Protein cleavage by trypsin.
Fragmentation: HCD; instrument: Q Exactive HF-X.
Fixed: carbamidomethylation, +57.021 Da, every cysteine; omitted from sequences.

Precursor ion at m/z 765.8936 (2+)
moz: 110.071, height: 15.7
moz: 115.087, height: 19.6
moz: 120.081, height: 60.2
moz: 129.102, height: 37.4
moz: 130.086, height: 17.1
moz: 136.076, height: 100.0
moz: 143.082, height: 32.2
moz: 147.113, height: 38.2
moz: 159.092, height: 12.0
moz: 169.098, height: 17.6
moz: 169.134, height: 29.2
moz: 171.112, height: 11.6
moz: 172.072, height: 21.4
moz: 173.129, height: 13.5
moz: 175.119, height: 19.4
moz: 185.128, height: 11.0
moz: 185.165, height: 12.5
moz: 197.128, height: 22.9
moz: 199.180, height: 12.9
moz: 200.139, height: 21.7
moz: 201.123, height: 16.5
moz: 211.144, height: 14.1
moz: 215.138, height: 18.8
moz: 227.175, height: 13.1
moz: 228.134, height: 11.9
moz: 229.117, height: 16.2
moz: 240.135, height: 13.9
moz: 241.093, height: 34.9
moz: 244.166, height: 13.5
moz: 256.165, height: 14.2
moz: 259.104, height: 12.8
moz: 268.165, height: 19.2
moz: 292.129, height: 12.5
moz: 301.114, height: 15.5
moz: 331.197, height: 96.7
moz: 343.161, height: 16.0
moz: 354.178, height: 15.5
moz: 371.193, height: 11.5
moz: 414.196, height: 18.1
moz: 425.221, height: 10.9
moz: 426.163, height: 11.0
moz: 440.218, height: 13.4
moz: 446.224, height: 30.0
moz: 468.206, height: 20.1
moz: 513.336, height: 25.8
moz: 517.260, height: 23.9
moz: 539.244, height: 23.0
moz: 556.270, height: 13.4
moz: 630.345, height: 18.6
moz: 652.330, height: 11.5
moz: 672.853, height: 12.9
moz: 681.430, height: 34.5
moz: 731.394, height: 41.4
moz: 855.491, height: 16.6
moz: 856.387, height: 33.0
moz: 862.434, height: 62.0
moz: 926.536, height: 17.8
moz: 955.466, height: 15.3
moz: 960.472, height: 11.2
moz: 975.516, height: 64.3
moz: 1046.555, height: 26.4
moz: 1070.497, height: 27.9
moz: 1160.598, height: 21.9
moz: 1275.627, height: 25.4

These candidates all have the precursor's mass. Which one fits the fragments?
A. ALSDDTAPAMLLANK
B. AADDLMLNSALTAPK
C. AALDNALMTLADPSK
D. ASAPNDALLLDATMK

C fits best. The counts of b and y ions that match are 2 for A, 3 for B, 15 for C and 1 for D.

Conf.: very high
Labelled peaks: 331.197 (y3), 975.516 (y9), 862.434 (y8), 731.394 (y7), 147.113 (y1), 129.102 (y1-H2O), 143.082 (b2), 446.224 (y4), 1046.555 (y10), 1275.627 (y12), 517.260 (y5), 539.244 (b6-NH3), 197.128 (internal-TL-H2O), 1160.598 (y11), 468.206 (b5-NH3), 115.087 (a2), 215.138 (internal-TL), 630.345 (y6), 414.196 (internal-ALDN), 130.086 (y1-NH3), 201.123 (internal-LD-CO), 229.117 (internal-LD), 343.161 (internal-LDN), 301.114 (internal-DNA), 256.165 (b3), 556.270 (b6), 371.193 (b4), 652.330 (b7-NH3), 185.128 (internal-AL)